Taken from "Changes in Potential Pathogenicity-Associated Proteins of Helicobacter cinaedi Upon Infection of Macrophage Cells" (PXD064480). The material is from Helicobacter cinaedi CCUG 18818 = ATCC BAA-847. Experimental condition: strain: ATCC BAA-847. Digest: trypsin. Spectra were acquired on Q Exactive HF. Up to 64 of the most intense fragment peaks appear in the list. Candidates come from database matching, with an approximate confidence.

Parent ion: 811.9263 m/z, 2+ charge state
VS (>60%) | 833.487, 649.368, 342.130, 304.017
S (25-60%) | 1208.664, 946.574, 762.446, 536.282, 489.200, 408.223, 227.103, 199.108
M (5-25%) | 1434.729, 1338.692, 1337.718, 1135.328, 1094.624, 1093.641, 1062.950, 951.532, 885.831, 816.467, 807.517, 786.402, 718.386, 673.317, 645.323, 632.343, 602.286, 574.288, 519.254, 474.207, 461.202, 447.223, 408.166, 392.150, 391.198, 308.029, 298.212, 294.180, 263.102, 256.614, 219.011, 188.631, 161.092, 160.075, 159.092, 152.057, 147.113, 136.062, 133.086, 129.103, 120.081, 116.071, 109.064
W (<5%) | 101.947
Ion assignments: 342.130 internal-PED; 833.487 y7; 649.368 y5; 227.103 internal-PE; 946.574 y8; 762.446 y6; 1208.664 y10; 408.223 y3; 199.108 internal-PE-CO; 536.282 y4; 489.200 internal-PEDF; 120.081 Imm-F; 161.092 a2; 519.254 y4-NH3; 1093.641 y9; 1337.718 y11; 673.317 internal-PEDFLA; 294.180 y2; 129.103 y1-H2O; 147.113 y1; 447.223 internal-DFLA; 632.343 y5-NH3; 816.467 y7-NH3; 391.198 y3-NH3; 263.102 internal-DF; 298.212 internal-LAI
Ranked matches:
1) TSPEDFLAILQNFK [99%]
Modified residues: none
Formula: C75H115N17O23
Calculated monoisotopic mass: 1621.8352 Da
Observed mass: 1621.838 Da